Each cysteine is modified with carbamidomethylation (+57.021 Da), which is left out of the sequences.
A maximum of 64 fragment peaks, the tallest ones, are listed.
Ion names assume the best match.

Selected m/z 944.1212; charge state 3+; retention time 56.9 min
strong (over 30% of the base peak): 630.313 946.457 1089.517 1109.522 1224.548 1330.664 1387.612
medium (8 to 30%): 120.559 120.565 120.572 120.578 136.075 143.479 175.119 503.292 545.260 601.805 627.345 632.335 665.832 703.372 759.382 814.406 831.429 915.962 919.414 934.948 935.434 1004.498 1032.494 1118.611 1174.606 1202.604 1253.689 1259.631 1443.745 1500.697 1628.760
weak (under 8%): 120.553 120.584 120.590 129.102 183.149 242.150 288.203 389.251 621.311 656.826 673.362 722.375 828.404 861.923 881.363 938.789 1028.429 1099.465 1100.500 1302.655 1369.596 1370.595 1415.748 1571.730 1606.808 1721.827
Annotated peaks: 175.119 = y1+ | 288.203 = y2+ | 389.251 = y3+ | 503.292 = y4+ | 632.335 = y5+ | 703.372 = y6+ | 831.429 = y7+ | 946.457 = y8+ | 1109.522 = y9+ | 1224.548 = y10+ | 1387.612 = y11+ | 1500.697 = y12+ | 1571.730 = y13+ | 1628.760 = y14+ | 759.382 = b6+ | 919.414 = b7+ | 1032.494 = b8+ | 1089.517 = b9+ | 545.260 = b9++ | 1202.604 = b10+ | 601.805 = b10++ | 1259.631 = b11+ | 630.313 = b11++ | 1330.664 = b12+ | 665.832 = b12++ | 1443.745 = b13+ | 722.375 = b13++ | 1606.808 = b14+ | 1721.827 = b15+ | 814.406 = y7-NH3+ | 1369.596 = y11-H2O+ | 1370.595 = y11-NH3+ | 621.311 = b11-H2O++ | 656.826 = b12-H2O++ | 1004.498 = a8+ | 1174.606 = a10+ | 1415.748 = a13+ | 242.150 = internal IGA | 136.075 = immonium Y
Proposed peptides:
1) RVLCTECIGIGAIYDYDQAENTLR, 99%
Mods: only the fixed ones; Chemical formula: C120H192N34O41S2; Protein match: Condensin complex subunit capg-1 (capg-1, G5EFJ4); Location: 734-757; Precursor neutral mass: 2829.342 Da; Termini: one end was not made by the enzyme; Residues whose order the peaks leave open: R1-E6

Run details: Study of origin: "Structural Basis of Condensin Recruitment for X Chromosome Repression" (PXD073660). Sampled organism(s): Caenorhabditis elegans. Experimental condition: treatment: BS3 cross-linking; dose: 0.5 mM BS3; extract: in-gel trypsin digest of cross-linked bands. Digested with trypsin. The instrument used was Orbitrap Ascend.